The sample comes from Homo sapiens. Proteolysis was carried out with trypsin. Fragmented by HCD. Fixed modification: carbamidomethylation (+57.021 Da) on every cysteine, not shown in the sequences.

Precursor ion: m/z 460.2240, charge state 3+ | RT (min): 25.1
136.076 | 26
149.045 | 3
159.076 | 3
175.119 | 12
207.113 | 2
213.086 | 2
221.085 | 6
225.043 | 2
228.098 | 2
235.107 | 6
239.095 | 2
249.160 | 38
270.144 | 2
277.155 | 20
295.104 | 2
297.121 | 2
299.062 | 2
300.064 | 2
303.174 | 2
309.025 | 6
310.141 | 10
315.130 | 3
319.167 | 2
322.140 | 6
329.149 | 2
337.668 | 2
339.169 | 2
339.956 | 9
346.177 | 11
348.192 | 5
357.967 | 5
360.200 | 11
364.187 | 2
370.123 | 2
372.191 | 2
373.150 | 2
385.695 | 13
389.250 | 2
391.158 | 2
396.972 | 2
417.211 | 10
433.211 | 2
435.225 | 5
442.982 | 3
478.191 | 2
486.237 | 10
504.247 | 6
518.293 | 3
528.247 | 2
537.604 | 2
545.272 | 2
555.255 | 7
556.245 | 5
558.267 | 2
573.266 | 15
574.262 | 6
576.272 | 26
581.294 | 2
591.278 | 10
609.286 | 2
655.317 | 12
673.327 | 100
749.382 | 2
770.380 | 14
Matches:
1. IYASSSPPDTGQR (prob. 99%)
Mods: none
Molecular formula: C58H91N17O22
Mass error: -1.7 ppm
Backbone bonds with an ion: 9 of 12
Protein: 5'-AMP-activated protein kinase subunit gamma-2 (PRKAG2, Q9UGJ0)
Organism: Homo sapiens
Order taken from the database: I1-Y2, D9-T10
Ion assignments: 673.327 is y6, 249.160 is a2, 136.076 is imm. Y, 576.272 is y5, 277.155 is b2, 770.380 is y7, 385.695 is y7(2+), 655.317 is y6-H2O, 175.119 is y1, 360.200 is y3, 591.278 is b6-H2O, 310.141 is internal PPD, 417.211 is b4-H2O, 322.140 is internal YAS, 235.107 is internal YA, 504.247 is b5-H2O, 348.192 is b3, 435.225 is b4, 159.076 is internal AS, 213.086 is internal PD, 558.267 is y5-H2O, 207.113 is internal YA-CO, 581.294 is a6, 303.174 is y2, 609.286 is b6